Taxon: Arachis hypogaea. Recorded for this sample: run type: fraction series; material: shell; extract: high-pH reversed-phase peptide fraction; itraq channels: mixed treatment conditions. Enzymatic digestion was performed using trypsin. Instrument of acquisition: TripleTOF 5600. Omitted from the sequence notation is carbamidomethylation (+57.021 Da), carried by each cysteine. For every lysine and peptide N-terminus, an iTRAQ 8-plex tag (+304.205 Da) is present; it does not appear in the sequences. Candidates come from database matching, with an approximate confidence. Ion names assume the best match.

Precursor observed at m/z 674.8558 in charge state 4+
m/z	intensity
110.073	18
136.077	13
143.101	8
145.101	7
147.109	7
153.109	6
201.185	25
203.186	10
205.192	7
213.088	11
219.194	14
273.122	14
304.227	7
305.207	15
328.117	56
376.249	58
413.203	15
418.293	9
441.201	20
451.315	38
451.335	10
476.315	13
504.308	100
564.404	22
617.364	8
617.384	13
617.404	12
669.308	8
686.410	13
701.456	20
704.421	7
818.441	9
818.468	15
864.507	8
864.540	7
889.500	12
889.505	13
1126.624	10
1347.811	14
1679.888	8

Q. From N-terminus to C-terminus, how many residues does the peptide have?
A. It has 18 residues.

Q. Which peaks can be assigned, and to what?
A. y1 +K = 451.315; y2 +L = 564.404; y3 +H = 701.456; y4 +Y = 864.540; y6 +DF = 1126.624; y11 = 1679.888; b1 +A = 376.249; b2 +Q = 504.308; b3 +I = 617.384; b4 +S = 704.421; b5 +N = 818.468; b6 +A = 889.505; b4-H2O = 686.410; a2 = 476.315; internal-PD = 213.088; internal-PDDL = 441.201; internal-PDDLID = 669.308; imm. H = 110.073; imm. Y = 136.077

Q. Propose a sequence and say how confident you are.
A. AQISNAQPDDLIDFYHLK
Estimated confidence: very strong, 99%

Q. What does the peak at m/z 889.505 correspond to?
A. The peak at m/z 889.505 comes from b6, that is, the first 6 residues (AQISNA), charge 1+.

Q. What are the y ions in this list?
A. y1, y2, y3, y4, y6 and y11.

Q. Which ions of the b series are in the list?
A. b1, b2, b3, b4, b5 and b6.